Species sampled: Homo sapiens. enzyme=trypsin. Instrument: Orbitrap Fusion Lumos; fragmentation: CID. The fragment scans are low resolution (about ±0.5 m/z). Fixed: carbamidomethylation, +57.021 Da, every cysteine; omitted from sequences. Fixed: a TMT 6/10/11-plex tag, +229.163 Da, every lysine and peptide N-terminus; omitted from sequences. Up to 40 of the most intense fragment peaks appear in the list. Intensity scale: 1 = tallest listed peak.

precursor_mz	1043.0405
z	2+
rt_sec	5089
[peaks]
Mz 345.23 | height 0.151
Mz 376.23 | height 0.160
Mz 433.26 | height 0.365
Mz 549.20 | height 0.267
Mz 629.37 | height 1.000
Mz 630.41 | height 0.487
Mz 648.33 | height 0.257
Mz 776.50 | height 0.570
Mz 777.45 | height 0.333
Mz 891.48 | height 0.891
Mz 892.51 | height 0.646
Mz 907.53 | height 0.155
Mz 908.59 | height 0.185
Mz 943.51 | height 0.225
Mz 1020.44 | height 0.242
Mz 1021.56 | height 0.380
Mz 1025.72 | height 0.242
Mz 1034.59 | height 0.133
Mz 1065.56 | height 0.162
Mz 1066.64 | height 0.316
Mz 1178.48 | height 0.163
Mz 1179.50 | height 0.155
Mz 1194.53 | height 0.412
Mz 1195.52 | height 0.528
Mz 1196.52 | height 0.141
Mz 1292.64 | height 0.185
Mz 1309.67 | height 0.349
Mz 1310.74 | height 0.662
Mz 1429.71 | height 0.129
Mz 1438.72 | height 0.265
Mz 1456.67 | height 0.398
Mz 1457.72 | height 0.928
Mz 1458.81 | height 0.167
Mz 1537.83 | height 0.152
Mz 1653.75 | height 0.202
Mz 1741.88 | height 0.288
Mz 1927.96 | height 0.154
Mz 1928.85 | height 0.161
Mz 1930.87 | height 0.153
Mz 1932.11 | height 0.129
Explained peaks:
y4	629.37
b6	891.48
b6 13C	892.51
y5	776.50
y4 13C	630.41
y9	1194.53
b11	1456.67
y2	433.26
y10	1309.67
y5 13C	777.45
b3	549.20
b11-18	1438.72
b4	648.33
b7	1020.44
y10-17 or b10-17	1292.64
b9	1178.48
y8	1065.56
y1	376.23
y6	907.53
b1	345.23
Candidate sequences:
- DGFVQDEGTMFPVGK [near certain]
Chemical formula: C88[13C]8H147N19[15N]2O28S
Precursor error: +0.5 ppm
Share of listed intensity explained: 58%
Backbone bonds with an ion: 11 of 14
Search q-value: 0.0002
Protein match: Complement component C7 (C7, P10643)
Taxon: Homo sapiens
Observed mass: 2084.066 Da